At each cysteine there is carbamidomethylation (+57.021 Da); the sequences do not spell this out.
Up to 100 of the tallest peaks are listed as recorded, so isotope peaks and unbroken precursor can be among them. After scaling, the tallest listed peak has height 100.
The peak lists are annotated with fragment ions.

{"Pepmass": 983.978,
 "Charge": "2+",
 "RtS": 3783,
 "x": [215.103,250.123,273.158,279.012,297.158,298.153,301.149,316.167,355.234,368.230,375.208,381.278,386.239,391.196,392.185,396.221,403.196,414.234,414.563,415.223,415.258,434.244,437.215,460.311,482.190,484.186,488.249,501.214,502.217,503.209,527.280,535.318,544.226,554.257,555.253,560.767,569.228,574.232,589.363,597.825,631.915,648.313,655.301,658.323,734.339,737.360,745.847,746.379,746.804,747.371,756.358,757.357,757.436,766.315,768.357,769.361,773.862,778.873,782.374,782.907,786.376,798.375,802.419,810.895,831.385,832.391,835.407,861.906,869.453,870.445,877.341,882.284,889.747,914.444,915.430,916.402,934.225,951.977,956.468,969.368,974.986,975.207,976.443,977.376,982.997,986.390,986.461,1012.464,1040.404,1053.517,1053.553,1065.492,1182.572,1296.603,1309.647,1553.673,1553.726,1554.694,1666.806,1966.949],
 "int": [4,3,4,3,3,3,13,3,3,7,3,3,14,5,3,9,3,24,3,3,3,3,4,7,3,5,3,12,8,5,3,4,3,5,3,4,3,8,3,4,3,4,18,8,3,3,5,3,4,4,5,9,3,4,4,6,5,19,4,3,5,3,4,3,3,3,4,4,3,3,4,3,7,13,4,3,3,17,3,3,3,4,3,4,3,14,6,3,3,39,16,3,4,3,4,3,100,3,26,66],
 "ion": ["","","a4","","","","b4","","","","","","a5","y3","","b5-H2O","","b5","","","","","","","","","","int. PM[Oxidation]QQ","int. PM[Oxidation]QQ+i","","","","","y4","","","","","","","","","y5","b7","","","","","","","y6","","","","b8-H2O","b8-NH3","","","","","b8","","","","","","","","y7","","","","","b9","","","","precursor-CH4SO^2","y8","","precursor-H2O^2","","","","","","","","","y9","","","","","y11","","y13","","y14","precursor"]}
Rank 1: GGSVLPM[Oxidation]QQPSLTTYESR 99%
Modified residues: oxidation on M7
Theoretical neutral mass: 1965.9466 Da
Intensity explained: 57%
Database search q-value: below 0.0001
Protein: Alpha-glucosidase (agl1, Q9C0Y4)
Protein positions: 837-854

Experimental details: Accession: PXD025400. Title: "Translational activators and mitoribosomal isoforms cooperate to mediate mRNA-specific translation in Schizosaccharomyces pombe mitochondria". The sample was prepared from Schizosaccharomyces pombe 927. Experimental condition: material: mitochondria; extract: anti-cMyc immunoprecipitate. Protease for the digest: trypsin. Analysis was carried out on timsTOF Pro.